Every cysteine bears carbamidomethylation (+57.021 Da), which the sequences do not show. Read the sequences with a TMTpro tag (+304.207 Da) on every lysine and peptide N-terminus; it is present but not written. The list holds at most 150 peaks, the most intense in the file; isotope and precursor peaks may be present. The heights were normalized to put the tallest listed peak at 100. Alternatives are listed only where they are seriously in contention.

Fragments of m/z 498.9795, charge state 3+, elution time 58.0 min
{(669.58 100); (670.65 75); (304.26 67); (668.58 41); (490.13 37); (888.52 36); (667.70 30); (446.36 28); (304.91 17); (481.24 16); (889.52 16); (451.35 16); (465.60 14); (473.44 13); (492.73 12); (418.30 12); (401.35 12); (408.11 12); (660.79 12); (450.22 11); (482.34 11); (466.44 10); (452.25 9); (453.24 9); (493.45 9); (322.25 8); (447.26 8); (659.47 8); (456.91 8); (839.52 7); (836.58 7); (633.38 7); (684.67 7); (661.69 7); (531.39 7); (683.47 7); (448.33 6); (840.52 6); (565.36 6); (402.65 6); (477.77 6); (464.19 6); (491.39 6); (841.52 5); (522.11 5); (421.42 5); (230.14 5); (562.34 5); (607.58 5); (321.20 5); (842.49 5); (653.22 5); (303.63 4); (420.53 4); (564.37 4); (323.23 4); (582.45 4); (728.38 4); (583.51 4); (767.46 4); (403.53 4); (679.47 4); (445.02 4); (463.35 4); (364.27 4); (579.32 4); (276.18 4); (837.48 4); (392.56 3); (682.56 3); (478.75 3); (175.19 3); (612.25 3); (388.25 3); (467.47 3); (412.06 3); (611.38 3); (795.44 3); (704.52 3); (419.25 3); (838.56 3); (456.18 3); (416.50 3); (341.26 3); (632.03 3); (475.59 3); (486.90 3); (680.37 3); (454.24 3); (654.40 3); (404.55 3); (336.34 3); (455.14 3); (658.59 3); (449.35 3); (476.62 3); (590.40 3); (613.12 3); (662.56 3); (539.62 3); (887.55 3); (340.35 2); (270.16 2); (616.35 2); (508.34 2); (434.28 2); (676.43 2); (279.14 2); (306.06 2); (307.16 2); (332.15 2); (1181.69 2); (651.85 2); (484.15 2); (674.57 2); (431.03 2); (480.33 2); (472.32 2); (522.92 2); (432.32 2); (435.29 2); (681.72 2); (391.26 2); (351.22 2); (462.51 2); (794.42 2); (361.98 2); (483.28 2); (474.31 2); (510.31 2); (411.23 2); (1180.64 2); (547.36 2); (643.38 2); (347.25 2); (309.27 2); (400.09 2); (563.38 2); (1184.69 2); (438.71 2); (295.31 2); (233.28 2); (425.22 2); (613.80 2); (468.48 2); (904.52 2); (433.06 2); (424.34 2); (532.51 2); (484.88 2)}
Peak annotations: 175.19 y1, 304.26 y2++, 836.58 y4, 322.25 y5+++, 418.30 b1, 531.39 b2, 659.47 b3, 888.52 b5, 660.79 b6++, 419.25 b1 M+1, 532.51 b2 M+1, 837.48 y4 M+1, 889.52 b5 M+1
Sequence: ILQNDKR
Posterior probability: 85%
Lower-ranked matches: another sequence or form (15%)
Mass error: -0.6 ppm
Explained intensity: 17%
Bonds covered: 5 of 6
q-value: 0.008
Source protein: Transcription elongation regulator 1 (TCERG1, O14776)
Position in protein: 1050-1056
Protein's organism: Homo sapiens
Observed mass: 1493.917 Da
Residues whose order the peaks leave open: N4-D5

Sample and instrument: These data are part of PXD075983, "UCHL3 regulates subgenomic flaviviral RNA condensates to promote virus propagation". The specimen is from Homo sapiens. The sample: strain: HEK293; material: streptavidin pulldown of cell lysate; extract: biotinylated proteins (BASU proximity labelling, streptavidin enrichment); mixed conditions: ZIKV sfRNA-BoxB or control RNA motif, Zika virus or mock infection. Proteolysis was carried out with trypsin. Mass spectrometer: Q Exactive HF. Fragmentation method: CID. Fragment tolerance: 0.5 m/z.